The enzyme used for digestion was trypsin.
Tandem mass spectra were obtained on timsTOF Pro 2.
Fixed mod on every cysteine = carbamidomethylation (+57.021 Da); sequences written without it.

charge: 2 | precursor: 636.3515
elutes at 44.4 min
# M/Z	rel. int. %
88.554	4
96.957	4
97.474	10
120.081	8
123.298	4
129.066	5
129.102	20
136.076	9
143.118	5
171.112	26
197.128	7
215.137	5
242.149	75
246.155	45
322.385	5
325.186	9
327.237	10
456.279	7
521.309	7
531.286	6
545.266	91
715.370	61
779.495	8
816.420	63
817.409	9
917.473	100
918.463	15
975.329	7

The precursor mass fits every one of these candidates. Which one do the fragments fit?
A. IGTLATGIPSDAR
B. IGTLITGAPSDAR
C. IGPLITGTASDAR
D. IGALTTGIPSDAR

Answer: D
Totals of matched b and y ions: 6 for A, 3 for B, 2 for C and 8 for D.

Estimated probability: 99%
Interpreted peaks:
- 129.066: int. GA
- 143.118: a2
- 171.112: b2
- 197.128: int. LT-H2O
- 215.137: int. LT
- 242.149: b3
- 246.155: y2
- 456.279: b5
- 545.266: y5
- 715.370: y7
- 816.420: y8
- 917.473: y9